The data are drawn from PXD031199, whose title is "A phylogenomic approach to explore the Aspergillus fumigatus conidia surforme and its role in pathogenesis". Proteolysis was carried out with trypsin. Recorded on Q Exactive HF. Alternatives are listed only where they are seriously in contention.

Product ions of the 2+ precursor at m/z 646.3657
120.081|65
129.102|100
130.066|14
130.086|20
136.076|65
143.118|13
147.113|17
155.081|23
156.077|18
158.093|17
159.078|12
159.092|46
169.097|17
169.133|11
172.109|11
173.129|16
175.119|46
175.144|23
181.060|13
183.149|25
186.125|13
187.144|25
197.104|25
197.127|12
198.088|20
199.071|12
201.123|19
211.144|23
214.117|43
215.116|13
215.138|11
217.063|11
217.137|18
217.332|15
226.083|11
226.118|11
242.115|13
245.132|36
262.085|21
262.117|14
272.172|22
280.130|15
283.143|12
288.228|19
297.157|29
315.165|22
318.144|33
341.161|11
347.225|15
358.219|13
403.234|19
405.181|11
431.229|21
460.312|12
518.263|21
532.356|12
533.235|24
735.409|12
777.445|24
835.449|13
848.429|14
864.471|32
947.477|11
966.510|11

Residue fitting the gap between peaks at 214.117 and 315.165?
Peak-to-peak difference 101.048; matches threonine (T), residue mass 101.048.

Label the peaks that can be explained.
129.102 y1-H2O+, 130.086 y1-NH3+, 136.076 imm(Y), 147.113 y1+, 186.125 a2+, 214.117 b2+, 297.157 b3-H2O+, 315.165 b3+, 318.144 int PGY, 347.225 y3+, 431.229 int PGYI, 460.312 y4+, 777.445 y7+, 864.471 y8+

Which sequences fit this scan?
- VNTISPGYIVTK: 99%

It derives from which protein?
D-arabinitol 2-dehydrogenase [ribulose-forming] (IFM53868_06366, A0ABQ1AZN9, Aspergillus udagawae), residues 216 to 227; it is shared, with other genes numbering 5.